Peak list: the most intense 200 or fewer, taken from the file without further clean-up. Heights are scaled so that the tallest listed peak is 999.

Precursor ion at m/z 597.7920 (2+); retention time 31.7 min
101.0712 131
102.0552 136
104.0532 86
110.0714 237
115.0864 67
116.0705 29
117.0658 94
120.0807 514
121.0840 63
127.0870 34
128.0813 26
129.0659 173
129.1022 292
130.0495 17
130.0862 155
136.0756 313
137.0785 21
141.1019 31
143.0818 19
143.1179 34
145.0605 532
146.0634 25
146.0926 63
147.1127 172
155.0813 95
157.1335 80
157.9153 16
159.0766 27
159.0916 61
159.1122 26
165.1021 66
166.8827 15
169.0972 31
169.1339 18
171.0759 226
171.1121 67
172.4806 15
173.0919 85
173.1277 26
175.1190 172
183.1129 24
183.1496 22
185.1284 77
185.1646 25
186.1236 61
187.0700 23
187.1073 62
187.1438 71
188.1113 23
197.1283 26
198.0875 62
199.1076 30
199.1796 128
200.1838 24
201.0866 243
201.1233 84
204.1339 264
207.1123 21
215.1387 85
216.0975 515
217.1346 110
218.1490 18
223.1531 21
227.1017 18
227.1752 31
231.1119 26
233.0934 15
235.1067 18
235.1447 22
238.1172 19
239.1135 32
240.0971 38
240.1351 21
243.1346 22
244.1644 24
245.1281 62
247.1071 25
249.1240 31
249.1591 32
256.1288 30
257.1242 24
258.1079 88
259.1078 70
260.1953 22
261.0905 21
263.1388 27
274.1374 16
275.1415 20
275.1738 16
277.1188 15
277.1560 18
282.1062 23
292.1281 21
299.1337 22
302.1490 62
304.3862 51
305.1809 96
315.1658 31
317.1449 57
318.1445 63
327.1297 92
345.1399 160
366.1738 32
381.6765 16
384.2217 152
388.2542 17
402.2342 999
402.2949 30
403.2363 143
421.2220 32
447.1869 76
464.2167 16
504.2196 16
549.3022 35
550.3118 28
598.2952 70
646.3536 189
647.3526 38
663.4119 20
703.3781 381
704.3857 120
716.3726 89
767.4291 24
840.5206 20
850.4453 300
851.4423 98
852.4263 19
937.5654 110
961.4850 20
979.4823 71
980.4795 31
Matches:
1. SGAEFGPFPTGK	high, 99%
Mods: none | Chemical formula: C55H79N13O17 | Calculated mass: 1193.5717 Da | Neutral mass: 1193.569 Da
Fragment ions:
101.0712,int. GA-CO
102.0552,imm E
117.0658,a2
120.0807,imm F
121.0840,imm F isotope
127.0870,int. GP-CO
129.0659,int. GA
129.1022,y1-H2O
130.0862,y1-NH3
145.0605,b2
146.0634,b2 isotope
147.1127,y1
155.0813,int. GP
159.0766,int. TG
171.1121,int. PT-CO
173.0919,int. AE-CO
186.1236,y2-H2O
187.1073,y2-NH3
198.0875,b3-H2O
199.1076,int. PT
201.0866,int. AE
204.1339,y2
216.0975,b3
217.1346,int. PF-CO
238.1172,int. PTG-H2O
240.0971,int. GAE-H2O
245.1281,int. PF
249.1240,int. EF-CO
256.1288,int. PTG
258.1079,int. GAE
259.1078,int. EF-H2O
277.1188,int. EF
302.1490,int. FGP
305.1809,y3
315.1658,y6-NH3++
317.1449,a4
327.1297,b4-H2O
345.1399,b4
384.2217,y4-H2O
402.2342,y4
403.2363,y4 isotope
549.3022,y5
646.3536,y6
647.3526,y6 isotope
703.3781,y7
704.3857,y7 isotope
850.4453,y8
851.4423,y8 isotope
961.4850,y9-H2O
979.4823,y9
980.4795,y9 isotope

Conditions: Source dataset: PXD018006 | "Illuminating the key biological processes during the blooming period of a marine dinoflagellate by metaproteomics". Taxon: Prorocentrum donghaiense. Sample details: material: cells (field phytoplankton); setting: coastal sea, dinoflagellate bloom area; extract: tryptic peptides, high-pH reversed-phase fraction. Protease for the digest: trypsin. These are HCD spectra acquired on Q Exactive HF.